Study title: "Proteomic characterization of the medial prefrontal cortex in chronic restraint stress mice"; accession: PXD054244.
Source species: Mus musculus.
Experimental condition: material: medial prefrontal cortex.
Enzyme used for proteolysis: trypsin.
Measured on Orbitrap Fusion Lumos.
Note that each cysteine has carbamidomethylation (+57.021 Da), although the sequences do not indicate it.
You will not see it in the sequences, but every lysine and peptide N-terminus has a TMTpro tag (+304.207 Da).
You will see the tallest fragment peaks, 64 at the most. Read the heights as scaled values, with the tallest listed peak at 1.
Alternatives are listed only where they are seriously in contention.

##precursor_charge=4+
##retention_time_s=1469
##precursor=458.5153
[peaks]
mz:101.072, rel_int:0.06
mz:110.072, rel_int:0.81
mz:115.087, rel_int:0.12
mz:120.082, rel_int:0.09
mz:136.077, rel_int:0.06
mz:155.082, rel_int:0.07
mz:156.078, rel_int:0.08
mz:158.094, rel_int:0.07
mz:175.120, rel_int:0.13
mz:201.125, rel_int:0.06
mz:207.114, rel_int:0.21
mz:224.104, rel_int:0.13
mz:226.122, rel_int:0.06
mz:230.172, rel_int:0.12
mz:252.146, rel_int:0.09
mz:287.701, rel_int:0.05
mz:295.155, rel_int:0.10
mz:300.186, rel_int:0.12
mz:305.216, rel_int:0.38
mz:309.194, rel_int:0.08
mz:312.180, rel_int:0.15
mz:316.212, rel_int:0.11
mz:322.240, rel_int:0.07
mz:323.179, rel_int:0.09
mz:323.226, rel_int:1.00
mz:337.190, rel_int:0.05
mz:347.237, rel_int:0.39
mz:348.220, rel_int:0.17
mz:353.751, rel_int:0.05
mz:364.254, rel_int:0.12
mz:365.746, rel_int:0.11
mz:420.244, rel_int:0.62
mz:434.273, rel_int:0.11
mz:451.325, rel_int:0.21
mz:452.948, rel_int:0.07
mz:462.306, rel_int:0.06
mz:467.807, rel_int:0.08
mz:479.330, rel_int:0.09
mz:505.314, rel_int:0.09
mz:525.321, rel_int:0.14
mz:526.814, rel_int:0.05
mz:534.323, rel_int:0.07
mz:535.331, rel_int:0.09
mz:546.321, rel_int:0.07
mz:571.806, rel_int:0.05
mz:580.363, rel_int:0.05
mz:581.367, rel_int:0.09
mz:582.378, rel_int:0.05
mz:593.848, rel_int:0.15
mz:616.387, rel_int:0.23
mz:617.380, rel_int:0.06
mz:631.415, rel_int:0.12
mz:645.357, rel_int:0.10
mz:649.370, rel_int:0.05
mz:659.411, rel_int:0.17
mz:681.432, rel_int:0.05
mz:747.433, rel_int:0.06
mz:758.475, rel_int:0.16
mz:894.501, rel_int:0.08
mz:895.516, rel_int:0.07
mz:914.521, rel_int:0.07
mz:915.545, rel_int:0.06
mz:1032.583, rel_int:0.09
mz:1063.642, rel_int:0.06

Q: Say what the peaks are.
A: 451.33 [y1] | 353.75 [y3^2+] | 467.81 [y5^2+] | 525.32 [y6^2+] | 593.85 [y7^2+] | 420.24 [b1] | 645.36 [b3] | 649.37 [y8-NH3^2+] | 101.07 [Q immonium] | 110.07 [H immonium] | 305.22 [tag ion]

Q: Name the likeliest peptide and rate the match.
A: DPQHDLDRVK - near certain

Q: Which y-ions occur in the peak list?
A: y1, y3, y5, y6 and y7.

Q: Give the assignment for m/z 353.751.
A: The signal at m/z 353.751 corresponds to y3^2+, namely the last 3 residues (RVK), charge 2+.

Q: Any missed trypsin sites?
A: Count: 1. Location: after R8.

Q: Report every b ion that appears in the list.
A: b1 and b3.